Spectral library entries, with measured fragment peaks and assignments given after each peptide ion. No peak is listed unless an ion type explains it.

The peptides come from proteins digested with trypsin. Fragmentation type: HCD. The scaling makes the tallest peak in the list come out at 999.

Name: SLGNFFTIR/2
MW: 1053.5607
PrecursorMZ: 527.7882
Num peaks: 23
74.061 86 Imm-T
86.097 999 Imm-L/I
87.056 92 Imm-N
112.087 30 Imm-R-NH3
120.081 738 Imm-F
158.092 41 y1-NH3+
172.072 36 int. GN
173.128 465 a2+
175.119 206 y1+
183.113 29 b2-H2O+
187.144 31 int. TI-CO
197.128 37 int. TI-H2O
201.123 265 b2+
215.139 44 int. TI
230.149 43 a3+
258.145 29 b3+
271.176 35 y2-NH3+
288.203 35 y2+
319.141 33 int. GNF
389.250 40 y3+
536.318 46 y4+
683.389 31 y5+
854.452 87 y7+
Confidence: 99%

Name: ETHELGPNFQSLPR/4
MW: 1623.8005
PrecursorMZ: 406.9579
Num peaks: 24
120.081 999 Imm-F
127.087 98 int. GP-CO
155.082 32 int. GP
158.092 99 y1-NH3+
173.128 64 int. SL-CO
175.119 505 y1+
201.123 100 int. SL
212.103 100 int. PN
255.145 245 y2-NH3+
267.109 36 int. HE
269.126 34 int. GPN
272.172 273 y2+
350.146 122 b3-H2O+
368.156 51 b3+
368.227 40 y3-NH3+
385.256 127 y3+
472.288 244 y4+
479.188 137 b4-H2O+
497.199 49 b4+
583.320 59 y5-NH3+
592.273 50 b5-H2O+
600.342 31 y5+
649.294 114 b6-H2O+
667.303 53 b6+
Confidence: 99%